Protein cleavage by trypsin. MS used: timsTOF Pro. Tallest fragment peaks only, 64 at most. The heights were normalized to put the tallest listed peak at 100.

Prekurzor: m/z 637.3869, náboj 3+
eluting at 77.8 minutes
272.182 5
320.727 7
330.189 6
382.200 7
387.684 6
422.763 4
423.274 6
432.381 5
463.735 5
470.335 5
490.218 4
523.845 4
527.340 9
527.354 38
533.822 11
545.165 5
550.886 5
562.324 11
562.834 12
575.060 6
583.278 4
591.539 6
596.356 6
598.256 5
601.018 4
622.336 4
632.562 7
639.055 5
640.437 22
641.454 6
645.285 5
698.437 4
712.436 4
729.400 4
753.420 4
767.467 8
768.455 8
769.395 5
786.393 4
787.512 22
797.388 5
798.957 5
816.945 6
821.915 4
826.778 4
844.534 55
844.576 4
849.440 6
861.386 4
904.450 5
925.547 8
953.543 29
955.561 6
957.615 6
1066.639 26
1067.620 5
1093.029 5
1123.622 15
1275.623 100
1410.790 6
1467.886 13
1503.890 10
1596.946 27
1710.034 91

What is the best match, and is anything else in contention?
TVIEKPVWLGFLGPIIK
Estimated confidence: 0.99

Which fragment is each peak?
y15 at 1710.03, y8 at 844.53, y5 at 527.35, b8 at 953.54, y14 at 1596.95, b9 at 1066.64, y6 at 640.44, y7 at 787.51, y13 at 1467.89, b10^2 at 562.32, b9^2 at 533.82, b7 at 767.47, a8 at 925.55, y6^2 at 320.73, y9 at 957.62, y4 at 470.34, y8^2 at 422.76

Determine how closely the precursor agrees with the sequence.
The calculated m/z comes out at 637.3886, for an error of -2.7 ppm.

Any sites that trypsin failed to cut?
Missed sites: 0.